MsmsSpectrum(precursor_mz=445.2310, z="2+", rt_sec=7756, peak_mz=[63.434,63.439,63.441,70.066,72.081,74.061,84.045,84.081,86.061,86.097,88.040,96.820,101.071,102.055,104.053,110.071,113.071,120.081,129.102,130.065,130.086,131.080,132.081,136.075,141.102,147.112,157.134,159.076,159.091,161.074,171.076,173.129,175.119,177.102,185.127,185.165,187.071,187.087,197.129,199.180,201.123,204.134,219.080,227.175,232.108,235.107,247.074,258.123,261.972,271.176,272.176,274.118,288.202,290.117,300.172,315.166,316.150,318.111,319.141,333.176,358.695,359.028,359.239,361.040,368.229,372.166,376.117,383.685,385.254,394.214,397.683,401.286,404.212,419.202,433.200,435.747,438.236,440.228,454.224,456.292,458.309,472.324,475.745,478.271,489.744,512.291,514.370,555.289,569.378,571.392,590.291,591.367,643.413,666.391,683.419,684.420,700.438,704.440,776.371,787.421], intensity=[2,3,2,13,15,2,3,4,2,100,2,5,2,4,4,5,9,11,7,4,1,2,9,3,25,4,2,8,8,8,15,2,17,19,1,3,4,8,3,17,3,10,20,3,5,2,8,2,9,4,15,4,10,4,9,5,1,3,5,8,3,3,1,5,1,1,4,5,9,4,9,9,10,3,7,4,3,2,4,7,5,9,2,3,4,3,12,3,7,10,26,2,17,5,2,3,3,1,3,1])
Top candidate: LWWAEGK (prob. 99%)
Precursor mass error: -2.2 ppm | Intensity explained: 31% | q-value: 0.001 | Order taken from the database: none
Marked peaks: 86.097: immonium L/I, 590.291: y5, 272.176: a2, 204.134: y2, 404.212: y4, 300.172: b2, 159.091: immonium W, 333.176: y3, 129.102: y1-H2O, 315.166: y3-H2O, 147.112: y1, 102.055: immonium E, 84.081: immonium K-NH3, 84.045: immonium E-H2O, 776.371: y6, 316.150: y3-NH3, 130.086: y1-NH3
Probable second peptide in the scan: DMEIILR [z=2] - 175.119: y1, 247.074: b2, 288.202: y2, 376.117: b3, 401.286: y3, 514.370: y4, 643.413: y5

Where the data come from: Enzyme used for proteolysis: trypsin. Instrument and fragmentation method: Q Exactive, HCD.